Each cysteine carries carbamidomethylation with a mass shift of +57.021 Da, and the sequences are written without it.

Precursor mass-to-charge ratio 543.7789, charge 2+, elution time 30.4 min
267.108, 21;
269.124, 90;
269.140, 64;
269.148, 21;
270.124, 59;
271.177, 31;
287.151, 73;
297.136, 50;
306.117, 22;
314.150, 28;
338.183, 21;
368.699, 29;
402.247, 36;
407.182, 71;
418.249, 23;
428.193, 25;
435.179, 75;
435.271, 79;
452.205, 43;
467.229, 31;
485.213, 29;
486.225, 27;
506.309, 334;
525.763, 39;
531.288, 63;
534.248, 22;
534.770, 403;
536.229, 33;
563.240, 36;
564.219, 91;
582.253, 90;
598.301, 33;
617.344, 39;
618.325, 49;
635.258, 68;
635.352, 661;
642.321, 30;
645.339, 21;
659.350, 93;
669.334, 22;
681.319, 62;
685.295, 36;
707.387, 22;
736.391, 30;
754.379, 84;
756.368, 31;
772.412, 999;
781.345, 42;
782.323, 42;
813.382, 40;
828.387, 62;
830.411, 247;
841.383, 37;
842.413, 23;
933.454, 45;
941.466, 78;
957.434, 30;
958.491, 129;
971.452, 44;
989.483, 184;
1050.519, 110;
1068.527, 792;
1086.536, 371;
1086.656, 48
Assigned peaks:
m/z 435.27: y3+
m/z 506.31: y4+
m/z 635.35: y5+
m/z 772.41: y6+
m/z 958.49: y7+
m/z 452.21: b3+
m/z 271.18: y2-NH3+
m/z 418.25: y3-NH3+
m/z 617.34: y5-H2O+
m/z 618.33: y5-NH3+
m/z 941.47: y7-NH3+
m/z 297.14: b2-H2O+
m/z 435.18: b3-NH3+
m/z 563.24: b4-H2O+
m/z 564.22: b4-NH3+
m/z 635.26: b5-NH3+
m/z 781.35: b6-H2O+
m/z 782.32: b6-NH3+
m/z 287.15: a2+
m/z 534.77: precursor-H2O++
m/z 267.11: int. HE
m/z 485.21: int. HEAF
Hits:
1) QWHEAFLR (prob. 0.99)
Modifications: none | Formula: C51H71N15O12 | Calculated mass: 1085.5407 Da | Mass error: +2.4 ppm | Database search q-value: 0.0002 | Measured neutral mass: 1085.543 Da | Order not fixed by the main ion series: F6-R8

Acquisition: Species: Adineta vaga. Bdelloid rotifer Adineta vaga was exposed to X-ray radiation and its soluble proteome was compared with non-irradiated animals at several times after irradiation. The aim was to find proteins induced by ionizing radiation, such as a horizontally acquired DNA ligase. Experimental condition: material: whole animal soluble protein extract. Cleavage enzyme: trypsin. MS used: timsTOF Pro.